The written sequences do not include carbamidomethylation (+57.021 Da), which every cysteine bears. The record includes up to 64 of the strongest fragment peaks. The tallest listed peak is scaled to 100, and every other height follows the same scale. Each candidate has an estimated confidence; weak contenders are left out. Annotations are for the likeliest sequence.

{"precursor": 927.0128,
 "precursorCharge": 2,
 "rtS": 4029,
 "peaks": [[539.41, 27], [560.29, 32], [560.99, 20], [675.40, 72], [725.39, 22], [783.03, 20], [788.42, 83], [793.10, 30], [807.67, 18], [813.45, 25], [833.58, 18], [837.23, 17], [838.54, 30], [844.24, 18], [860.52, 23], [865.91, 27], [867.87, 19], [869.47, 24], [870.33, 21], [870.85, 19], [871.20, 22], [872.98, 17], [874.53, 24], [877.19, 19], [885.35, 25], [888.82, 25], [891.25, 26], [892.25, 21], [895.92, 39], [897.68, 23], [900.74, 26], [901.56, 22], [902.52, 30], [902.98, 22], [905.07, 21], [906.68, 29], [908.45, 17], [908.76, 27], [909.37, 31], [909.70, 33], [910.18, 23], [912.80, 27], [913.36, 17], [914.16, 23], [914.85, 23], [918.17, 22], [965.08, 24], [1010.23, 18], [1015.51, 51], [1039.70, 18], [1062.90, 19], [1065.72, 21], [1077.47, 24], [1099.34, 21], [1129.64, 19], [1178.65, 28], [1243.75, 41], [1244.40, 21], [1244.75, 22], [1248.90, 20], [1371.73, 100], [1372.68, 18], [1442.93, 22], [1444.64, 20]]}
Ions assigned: y(13) at 1371.73, y(7) at 788.42, y(6) at 675.40, y(9) at 1015.51, y(11) at 1243.75, y(5) at 560.29, b(9) at 838.54, b(12) at 1178.65, b(6) at 539.41, b(8) at 725.39, prec-H2O++ at 918.17, b(11) at 1065.72, y(13) M+1 at 1372.68
Candidate: LLLAAGADLNLLDAEGQR
Certainty: 99%
Modified residues: none; Chemical formula: C80H137N23O27; Theoretical neutral mass: 1852.0054 Da; Share of listed intensity explained: 32%; Bond coverage: 8 of 17; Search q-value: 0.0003; Precursor neutral mass: 1852.011 Da

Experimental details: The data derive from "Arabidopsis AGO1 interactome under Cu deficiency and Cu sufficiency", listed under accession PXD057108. The biological source of the sample is Arabidopsis thaliana. The sample: strain: Col-0; material: seedlings; time: 12 days growth; extract: Strep-Tactin affinity purification of TST-AGO1 complexes. For digestion, trypsin was used. Fragmentation: CID; instrument: Orbitrap Fusion. Fragments were measured at unit resolution, so match them within 0.5 m/z.